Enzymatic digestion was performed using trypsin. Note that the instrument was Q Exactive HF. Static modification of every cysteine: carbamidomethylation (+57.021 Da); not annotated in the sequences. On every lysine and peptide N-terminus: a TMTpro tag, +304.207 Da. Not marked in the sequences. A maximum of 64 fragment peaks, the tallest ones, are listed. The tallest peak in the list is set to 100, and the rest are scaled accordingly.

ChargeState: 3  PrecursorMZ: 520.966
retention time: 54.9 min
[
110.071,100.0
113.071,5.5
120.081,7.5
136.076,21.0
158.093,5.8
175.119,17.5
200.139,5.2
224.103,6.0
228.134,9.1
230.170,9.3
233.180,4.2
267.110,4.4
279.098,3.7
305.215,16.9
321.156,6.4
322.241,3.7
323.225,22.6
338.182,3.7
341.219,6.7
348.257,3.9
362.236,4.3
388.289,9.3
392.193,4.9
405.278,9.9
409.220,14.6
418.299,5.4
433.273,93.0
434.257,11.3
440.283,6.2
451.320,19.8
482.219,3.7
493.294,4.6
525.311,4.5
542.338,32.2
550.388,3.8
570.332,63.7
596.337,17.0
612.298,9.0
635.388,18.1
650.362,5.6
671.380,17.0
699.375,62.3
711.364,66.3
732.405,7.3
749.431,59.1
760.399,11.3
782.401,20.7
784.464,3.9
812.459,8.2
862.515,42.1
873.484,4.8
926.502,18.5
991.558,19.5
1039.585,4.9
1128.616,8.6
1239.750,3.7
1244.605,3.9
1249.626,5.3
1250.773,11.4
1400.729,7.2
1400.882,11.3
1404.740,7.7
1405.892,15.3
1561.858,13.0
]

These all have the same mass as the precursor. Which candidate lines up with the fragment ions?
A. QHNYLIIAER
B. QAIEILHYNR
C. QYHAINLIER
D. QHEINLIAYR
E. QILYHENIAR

D, peptide QHEINLIAYR.

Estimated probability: 99%
Peak assignments: 110.071 [Imm-H] | 433.273 [b1] | 570.332 [b2] | 699.375 [b3] | 749.431 [y6] | 862.515 [y7] | 542.338 [a2] | 136.076 [Imm-Y] | 991.558 [y8] | 926.502 [b5] | 635.388 [y5] | 175.119 [y1] | 671.380 [a3] | 305.215 [tag ion] | 409.220 [y3] | 405.278 [a1] | 228.134 [IN internal] | 1128.616 [y9] | 812.459 [b4] | 732.405 [y6-NH3] | 341.219 [INL internal] | 321.156 [y2-NH3] | 158.093 [y1-NH3] | 200.139 [IN-CO internal] | 1039.585 [b6] | 392.193 [y3-NH3] | 267.110 [HE internal] | 784.464 [a4] | 338.182 [y2]